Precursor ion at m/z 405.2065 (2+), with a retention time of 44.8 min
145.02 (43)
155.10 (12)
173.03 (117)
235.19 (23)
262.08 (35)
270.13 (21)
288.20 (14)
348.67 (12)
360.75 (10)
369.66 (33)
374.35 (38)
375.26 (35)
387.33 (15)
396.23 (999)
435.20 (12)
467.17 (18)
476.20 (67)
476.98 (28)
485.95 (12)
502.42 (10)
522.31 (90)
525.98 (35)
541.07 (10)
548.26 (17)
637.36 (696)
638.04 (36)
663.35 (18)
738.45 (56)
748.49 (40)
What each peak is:
a2: 145.02
b2-18: 155.10
b2: 173.03
y2: 262.08
b3-18: 270.13
y6^2: 369.66
y3: 375.26
precursor-18^2: 396.23
b4: 435.20
y4: 522.31
b5: 548.26
y5: 637.36
b6: 663.35
y6: 738.45
Possible sequences:
  ATDFIDK, probability 99%
Modified residues: none | Error: +2.2 ppm | Share of listed intensity explained: 86% | Cleavages seen: 6 of 6 | From protein: UPF0337 protein SAV0840 (SAV0840, Q99VG5) | Residues: 51-57 | Residues the ladder does not order: none

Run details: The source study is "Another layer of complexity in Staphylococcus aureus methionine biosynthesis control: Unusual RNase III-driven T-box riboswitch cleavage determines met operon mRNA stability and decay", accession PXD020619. The origin of the sample is Staphylococcus aureus subsp. aureus str. Newman. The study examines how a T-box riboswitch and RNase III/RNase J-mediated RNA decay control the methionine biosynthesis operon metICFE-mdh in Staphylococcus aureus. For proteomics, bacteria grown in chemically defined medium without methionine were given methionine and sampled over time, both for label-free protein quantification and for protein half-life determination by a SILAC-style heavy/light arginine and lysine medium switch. Digest: trypsin. Peptide fragmentation: CID. Fragment tolerance: 0.5 m/z.